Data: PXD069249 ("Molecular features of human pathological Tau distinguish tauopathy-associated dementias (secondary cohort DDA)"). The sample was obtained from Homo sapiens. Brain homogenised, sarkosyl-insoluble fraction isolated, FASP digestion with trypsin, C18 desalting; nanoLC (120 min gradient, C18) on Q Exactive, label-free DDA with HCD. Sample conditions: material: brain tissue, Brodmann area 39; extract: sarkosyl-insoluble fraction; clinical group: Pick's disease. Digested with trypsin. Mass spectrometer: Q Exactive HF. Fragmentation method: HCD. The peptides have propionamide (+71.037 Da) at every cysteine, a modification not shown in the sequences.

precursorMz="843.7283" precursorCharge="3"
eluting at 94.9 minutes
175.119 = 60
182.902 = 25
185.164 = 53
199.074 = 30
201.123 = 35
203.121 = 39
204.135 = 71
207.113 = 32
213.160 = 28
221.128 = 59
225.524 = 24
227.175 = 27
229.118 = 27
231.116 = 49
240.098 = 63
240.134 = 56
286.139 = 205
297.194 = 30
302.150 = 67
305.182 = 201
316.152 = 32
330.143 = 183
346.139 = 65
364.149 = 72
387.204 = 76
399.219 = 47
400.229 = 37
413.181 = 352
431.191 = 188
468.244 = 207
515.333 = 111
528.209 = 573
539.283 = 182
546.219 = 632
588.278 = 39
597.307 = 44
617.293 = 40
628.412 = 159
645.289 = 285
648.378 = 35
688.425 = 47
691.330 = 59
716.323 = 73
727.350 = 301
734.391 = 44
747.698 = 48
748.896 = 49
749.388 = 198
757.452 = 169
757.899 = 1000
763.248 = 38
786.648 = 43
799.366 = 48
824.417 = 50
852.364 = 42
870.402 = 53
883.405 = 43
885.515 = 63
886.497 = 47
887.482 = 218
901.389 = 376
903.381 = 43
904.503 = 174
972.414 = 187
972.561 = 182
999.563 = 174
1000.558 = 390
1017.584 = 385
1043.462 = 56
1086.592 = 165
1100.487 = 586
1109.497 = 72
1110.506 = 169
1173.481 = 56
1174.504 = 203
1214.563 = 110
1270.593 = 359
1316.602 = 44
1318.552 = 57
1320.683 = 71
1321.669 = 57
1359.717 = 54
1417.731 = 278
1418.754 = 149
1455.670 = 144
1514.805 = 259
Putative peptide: [-17.0265]-QAFTDVATGSLGQGLGAACGMAYTGK (0.99)
Modifications: cyclisation to pyroglutamate on the N-terminus; Calculated mass: 2528.1676 Da; Cleavages seen: 17 of 25; Protein match: Transketolase (TKT, P29401); Location: 115-140; Stretches of unproven order: Q1-F3, T8-L11, G12-Q13, G20-M21, G25-K26
Marked peaks:
m/z 201.123: int. SL
m/z 204.135: y2
m/z 286.139: int. DVA
m/z 302.150: a3
m/z 305.182: y3
m/z 316.152: int. TDV
m/z 330.143: b3
m/z 346.139: int. FTD-H2O
m/z 364.149: int. FTD
m/z 413.181: b4-H2O
m/z 431.191: b4
m/z 468.244: y4
m/z 528.209: b5-H2O
m/z 539.283: y5
m/z 546.219: b5
m/z 617.293: a6
m/z 645.289: b6
m/z 716.323: b7
m/z 727.350: y7
m/z 799.366: b8-H2O
m/z 901.389: y8
m/z 972.414: y9
m/z 1043.462: y10
m/z 1100.487: y11
m/z 1270.593: y13
m/z 1316.602: b14
m/z 1455.670: y15
Likely also present: QQLNIHGLLPPSFNSQEIQVLR, charge 3, m/z 844.46; its peaks: y1 175.119, y4 515.333, y5 628.412, b6 734.391, y6 757.452, y7 885.515, b8 904.503, b9 1017.584, y9 1086.592, y11 1320.683